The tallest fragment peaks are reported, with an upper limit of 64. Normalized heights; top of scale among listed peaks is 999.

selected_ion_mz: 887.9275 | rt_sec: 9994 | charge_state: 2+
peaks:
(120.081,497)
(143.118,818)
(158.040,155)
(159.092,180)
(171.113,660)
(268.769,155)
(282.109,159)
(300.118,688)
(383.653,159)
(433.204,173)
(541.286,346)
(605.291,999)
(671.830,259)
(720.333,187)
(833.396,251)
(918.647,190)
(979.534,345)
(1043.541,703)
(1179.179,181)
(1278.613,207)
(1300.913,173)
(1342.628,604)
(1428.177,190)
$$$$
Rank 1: AVFDPSDPILDPM[+15.9949]WR (confidence 0.85)
Calculated mass: 1773.8396 Da
Protein match: Photosystem II CP47 reaction center protein (psbB, Q6YXM8)
Residues: 43-57
Organism: Physcomitrium patens
Neutral mass: 1773.840 Da
Termini: one end was not made by the enzyme
Order not fixed by the main ion series: A1-V2, F3-D4, P5-D7, P8-I9, L10-D11, P12-R15
Assignments:
120.081: Imm-F
143.118: a2
159.092: Imm-W
171.113: b2
282.109: DPS-H2O internal
300.118: DPS internal
433.204: b4
541.286: y4-CH4SO
605.291: y4
671.830: y11++
720.333: y12-H2O++
833.396: y6
979.534: y8-CH4SO
1043.541: y8
1342.628: y11

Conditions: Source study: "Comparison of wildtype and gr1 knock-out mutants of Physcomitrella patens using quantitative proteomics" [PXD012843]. Sample from Physcomitrium patens. Recorded for this sample: material: protonema; treatment: high light; time: 1 h; mixed genotypes: wild type background (plastid roGFP2 sensor line) and gr1 knockout. Protein cleavage by trypsin. Spectra from Q Exactive, fragmentation method HCD.